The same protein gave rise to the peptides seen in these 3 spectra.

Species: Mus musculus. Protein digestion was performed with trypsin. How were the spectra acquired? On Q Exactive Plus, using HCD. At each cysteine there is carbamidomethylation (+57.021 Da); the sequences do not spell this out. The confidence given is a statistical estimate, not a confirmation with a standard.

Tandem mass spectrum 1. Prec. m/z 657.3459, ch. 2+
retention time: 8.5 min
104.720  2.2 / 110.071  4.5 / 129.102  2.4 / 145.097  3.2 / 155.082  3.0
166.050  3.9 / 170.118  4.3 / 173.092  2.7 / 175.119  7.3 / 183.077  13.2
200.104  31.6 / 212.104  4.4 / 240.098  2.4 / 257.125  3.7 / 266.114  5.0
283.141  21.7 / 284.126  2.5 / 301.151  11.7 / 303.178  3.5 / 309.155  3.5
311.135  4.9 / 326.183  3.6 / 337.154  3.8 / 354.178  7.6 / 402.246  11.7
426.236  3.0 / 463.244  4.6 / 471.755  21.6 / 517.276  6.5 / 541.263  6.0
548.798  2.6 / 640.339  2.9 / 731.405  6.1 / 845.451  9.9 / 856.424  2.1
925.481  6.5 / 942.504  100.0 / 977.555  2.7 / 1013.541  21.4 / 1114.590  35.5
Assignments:
145.097  int(TA-CO)
155.082  int(TA-H2O)
173.092  int(TA)
175.119  y1
183.077  b2-NH3
200.104  b2
212.104  int(PN)
283.141  b3-H2O
284.126  b3-NH3
301.151  b3
303.178  y2
354.178  b4-H2O
402.246  y3
426.236  int(PNK[hydroxyisobutyryl])
463.244  y7-NH3++
471.755  y7++
517.276  y4
541.263  int(PNK[hydroxyisobutyryl]D)
548.798  y9-H2O++
731.405  y5
845.451  y6
925.481  y7-NH3
942.504  y7
1013.541  y8
1114.590  y9
Interpretation: AQTAPNK[hydroxyisobutyryl]DVQR
ID confidence: probable, 90%
Runners-up: none in contention

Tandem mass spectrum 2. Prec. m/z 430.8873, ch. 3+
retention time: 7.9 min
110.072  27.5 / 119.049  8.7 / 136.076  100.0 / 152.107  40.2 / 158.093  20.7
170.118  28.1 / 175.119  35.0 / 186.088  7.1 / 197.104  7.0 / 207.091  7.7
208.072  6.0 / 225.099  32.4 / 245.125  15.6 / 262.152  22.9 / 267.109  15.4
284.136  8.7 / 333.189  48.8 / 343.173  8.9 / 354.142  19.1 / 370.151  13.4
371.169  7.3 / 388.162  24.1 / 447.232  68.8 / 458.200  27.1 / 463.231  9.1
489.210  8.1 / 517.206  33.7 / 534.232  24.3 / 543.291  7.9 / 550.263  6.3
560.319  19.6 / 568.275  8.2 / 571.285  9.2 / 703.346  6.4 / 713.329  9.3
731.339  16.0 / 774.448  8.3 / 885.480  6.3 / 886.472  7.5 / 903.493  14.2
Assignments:
110.072  imm. H
136.076  imm. Y
158.093  y1-NH3
175.119  y1
186.088  int(NA)
197.104  int(SH-CO)
225.099  int(SH)
245.125  y2-NH3
262.152  y2
267.109  int(HE)
333.189  y3
354.142  int(SHE)
370.151  b3-H2O
388.162  b3
447.232  y4
489.210  a4
517.206  b4
543.291  y5-NH3
550.263  b9-NH3++
560.319  y5
568.275  int(SHEK[hydroxyisobutyryl])
703.346  a5
713.329  b5-H2O
731.339  b5
774.448  y6
885.480  y7-H2O
886.472  y7-NH3
903.493  y7
Interpretation: YSHEK[hydroxyisobutyryl]LNASR
ID confidence: probable, 90%
Runners-up: none in contention

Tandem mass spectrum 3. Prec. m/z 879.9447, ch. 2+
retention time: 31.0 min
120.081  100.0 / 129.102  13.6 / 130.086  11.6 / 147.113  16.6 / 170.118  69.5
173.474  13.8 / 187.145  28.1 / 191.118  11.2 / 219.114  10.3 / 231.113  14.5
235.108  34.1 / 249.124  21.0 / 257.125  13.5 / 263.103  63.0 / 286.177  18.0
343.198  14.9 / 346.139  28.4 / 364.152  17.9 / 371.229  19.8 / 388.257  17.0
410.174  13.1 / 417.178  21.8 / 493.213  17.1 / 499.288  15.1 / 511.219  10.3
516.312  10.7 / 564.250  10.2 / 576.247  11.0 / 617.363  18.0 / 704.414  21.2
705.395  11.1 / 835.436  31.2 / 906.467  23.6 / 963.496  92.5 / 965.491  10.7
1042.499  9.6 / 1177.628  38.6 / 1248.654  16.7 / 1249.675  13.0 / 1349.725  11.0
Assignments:
120.081  imm. F
129.102  y1-H2O
130.086  y1-NH3
147.113  y1
231.113  int(FT-H2O)
235.108  a2
249.124  int(FT)
257.125  int(QQ)
263.103  b2
286.177  int(AK[hydroxyisobutyryl])
343.198  int(AK[hydroxyisobutyryl]G)
346.139  int(DFT-H2O)
364.152  int(DFT)
371.229  y3-NH3
388.257  y3
410.174  b3
493.213  b4-H2O
499.288  y4-NH3
511.219  b4
516.312  y4
564.250  b5-H2O
617.363  y5
835.436  y7
906.467  y8
963.496  y9
1177.628  y10
1248.654  y11
Interpretation: FDFTAK[hydroxyisobutyryl]GAMSTQQIK
ID confidence: probable, 90%
Runners-up: none in contention

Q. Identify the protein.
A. Alanine--tRNA ligase, cytoplasmic (Aars1, Q8BGQ7).

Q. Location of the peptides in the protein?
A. YSHEKLNASR (334-343), FDFTAKGAMSTQQIK (636-650), AQTAPNKDVQR (783-793).

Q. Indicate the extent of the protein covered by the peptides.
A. That is 36 of 968 residues, so 4%.